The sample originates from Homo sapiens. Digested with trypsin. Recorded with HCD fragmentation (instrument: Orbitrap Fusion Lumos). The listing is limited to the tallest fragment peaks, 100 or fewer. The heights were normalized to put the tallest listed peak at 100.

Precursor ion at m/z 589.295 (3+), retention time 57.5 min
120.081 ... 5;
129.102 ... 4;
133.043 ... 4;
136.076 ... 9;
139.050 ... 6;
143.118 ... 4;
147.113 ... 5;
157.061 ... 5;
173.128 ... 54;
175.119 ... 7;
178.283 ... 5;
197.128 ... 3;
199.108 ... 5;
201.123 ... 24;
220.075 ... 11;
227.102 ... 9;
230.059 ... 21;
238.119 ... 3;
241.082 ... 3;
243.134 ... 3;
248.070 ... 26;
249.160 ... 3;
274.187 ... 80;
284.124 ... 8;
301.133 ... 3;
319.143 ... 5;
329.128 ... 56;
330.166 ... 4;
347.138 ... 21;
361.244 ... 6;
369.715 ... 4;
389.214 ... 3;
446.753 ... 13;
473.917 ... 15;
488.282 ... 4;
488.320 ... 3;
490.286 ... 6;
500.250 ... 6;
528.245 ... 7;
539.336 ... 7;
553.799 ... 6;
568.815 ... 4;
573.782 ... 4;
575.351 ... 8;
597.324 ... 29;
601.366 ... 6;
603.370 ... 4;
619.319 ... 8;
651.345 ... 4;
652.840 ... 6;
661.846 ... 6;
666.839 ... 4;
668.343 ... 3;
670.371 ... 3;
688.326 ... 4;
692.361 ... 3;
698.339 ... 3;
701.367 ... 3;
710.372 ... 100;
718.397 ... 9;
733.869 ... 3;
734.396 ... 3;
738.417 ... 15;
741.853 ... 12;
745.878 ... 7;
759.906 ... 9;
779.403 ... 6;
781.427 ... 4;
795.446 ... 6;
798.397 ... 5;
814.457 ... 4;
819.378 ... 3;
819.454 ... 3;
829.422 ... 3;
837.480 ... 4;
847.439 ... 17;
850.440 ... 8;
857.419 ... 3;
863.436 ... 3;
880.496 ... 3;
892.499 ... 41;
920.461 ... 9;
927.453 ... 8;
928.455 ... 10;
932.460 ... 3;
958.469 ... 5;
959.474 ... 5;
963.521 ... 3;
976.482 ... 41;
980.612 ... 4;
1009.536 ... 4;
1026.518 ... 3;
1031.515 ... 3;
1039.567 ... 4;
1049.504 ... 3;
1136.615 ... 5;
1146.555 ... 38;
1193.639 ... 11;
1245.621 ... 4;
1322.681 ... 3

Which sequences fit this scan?
C[+57.0215]SVPEGPFPGHLVDVR (0.99)

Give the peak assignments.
[(120.081, "immonium F"), (133.043, "a1"), (175.119, "y1"), (197.128, "int VP"), (199.108, "int PE-CO"), (220.075, "a2"), (227.102, "int PE"), (230.059, "b2-H2O"), (248.070, "b2"), (274.187, "y2"), (284.124, "int PEG"), (319.143, "a3"), (329.128, "b3-H2O"), (347.138, "b3"), (369.715, "y6^2+"), (389.214, "y3"), (446.753, "y8^2+"), (473.917, "y13^3+"), (488.282, "y4"), (528.245, "int PEGPF"), (568.815, "y10^2+"), (597.324, "y11^2+"), (601.366, "y5"), (619.319, "int PGHLVD"), (652.840, "y12-H2O^2+"), (661.846, "y12^2+"), (701.367, "y13-H2O^2+"), (710.372, "y13^2+"), (759.906, "y14^2+"), (795.446, "y7"), (892.499, "y8"), (1039.567, "y9"), (1136.615, "y10"), (1193.639, "y11"), (1322.681, "y12")]